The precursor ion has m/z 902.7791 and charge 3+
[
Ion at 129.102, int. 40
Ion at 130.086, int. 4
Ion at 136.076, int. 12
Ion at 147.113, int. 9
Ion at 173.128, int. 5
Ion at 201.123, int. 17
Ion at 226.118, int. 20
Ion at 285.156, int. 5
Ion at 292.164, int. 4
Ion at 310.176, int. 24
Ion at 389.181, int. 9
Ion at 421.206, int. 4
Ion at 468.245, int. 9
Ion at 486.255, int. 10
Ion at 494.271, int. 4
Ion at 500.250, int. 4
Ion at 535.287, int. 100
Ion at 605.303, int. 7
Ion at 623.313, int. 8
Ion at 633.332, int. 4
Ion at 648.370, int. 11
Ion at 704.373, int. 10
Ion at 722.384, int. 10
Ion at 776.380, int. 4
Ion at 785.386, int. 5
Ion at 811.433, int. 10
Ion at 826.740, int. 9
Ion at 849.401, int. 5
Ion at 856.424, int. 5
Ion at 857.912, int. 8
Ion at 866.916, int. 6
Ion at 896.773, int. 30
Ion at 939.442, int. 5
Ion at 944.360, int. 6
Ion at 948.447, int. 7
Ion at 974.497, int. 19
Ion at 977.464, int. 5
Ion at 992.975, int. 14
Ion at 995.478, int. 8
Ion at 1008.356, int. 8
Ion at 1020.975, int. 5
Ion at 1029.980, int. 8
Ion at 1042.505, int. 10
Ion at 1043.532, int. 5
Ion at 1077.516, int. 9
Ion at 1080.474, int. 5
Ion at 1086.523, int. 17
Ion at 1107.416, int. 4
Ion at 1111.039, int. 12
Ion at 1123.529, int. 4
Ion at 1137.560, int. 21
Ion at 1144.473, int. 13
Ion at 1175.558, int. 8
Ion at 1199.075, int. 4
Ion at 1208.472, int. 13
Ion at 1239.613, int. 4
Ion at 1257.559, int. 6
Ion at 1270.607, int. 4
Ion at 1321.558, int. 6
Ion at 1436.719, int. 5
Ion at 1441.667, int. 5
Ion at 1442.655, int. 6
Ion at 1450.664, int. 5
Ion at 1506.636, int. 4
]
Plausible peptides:
  EVKEHVGTDQFGNKYYYIPQYK 0.99
PTMs: none
Elemental formula: C126H180N30O37
Bonds covered: 16 of 21
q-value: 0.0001
Residues whose order the peaks leave open: E1-V2, G7-D9, G12-N13, P19-Q20
Fragment matches: 147.113 (y1+); 310.176 (y2+); 535.287 (y4+); 648.370 (y5+); 811.433 (y6+); 974.497 (y7+); 1137.560 (y8+); 633.332 (y9++); 1436.719 (y11+); 856.424 (y13++); 992.975 (y16++); 1042.505 (y17++); 1111.039 (y18++); 1175.558 (y19++); 1239.613 (y20++); 826.740 (y20+++); 486.255 (b4+); 623.313 (b5+); 722.384 (b6+); 995.478 (b9+); 1123.529 (b10+); 1270.607 (b11+); 1441.667 (b13+); 785.386 (b14++); 866.916 (b15++); 948.447 (b16++); 1029.980 (b17++); 1086.523 (b18++); 1199.075 (b20++); 129.102 (y1-H2O+); 130.086 (y1-NH3+); 292.164 (y2-H2O+); 421.206 (y3-NH3+); 468.245 (b4-H2O+); 605.303 (b5-H2O+); 704.373 (b6-H2O+); 977.464 (b9-H2O+); 776.380 (b14-H2O++); 857.912 (b15-H2O++); 939.442 (b16-H2O++); 1020.975 (b17-H2O++); 1077.516 (b18-H2O++); 201.123 (a2+); 896.773 (parent-H2O+++); 226.118 (int. PQ); 389.181 (int. PQY); 494.271 (int. VKEH); 136.076 (imm Y)

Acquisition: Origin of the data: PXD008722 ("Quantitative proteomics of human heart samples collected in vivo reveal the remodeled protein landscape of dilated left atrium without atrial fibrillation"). Sample from Homo sapiens. Sample conditions: material: right atrium biopsy; clinical group: mitral valve regurgitation; fraction: 8. Digestion enzyme: trypsin. Note that the data were acquired on Q Exactive with HCD fragmentation.